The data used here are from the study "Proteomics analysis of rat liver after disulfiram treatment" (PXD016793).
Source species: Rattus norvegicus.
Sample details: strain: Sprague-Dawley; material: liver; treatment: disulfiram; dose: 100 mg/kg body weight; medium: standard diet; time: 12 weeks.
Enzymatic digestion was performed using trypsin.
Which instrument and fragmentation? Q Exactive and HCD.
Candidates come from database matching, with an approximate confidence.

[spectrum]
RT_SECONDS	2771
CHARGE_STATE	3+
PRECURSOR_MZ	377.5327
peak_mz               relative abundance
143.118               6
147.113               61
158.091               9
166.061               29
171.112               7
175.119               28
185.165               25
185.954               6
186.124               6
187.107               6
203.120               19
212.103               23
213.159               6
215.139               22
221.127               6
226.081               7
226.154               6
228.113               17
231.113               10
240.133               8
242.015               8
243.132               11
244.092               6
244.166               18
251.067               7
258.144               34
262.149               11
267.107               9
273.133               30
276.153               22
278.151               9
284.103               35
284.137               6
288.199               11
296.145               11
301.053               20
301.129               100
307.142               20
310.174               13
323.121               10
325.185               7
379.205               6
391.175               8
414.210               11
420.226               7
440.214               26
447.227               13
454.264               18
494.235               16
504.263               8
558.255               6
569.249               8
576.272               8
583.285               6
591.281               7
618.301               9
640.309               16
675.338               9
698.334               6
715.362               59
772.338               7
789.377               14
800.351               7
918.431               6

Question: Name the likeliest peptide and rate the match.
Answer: VLENVEHYK
Posterior probability: 99%

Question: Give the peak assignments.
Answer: 147.113 (y1), 185.165 (a2), 213.159 (b2), 310.174 (y2), 447.227 (y3), 558.255 (y4-H2O), 576.272 (y4), 675.338 (y5), 789.377 (y6), 918.431 (y7)

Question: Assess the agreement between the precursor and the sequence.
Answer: The theoretical value, m/z 377.5329, yields a relative error of -0.4 ppm.

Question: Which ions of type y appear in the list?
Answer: y1, y2, y3, y4, y5, y6 and y7.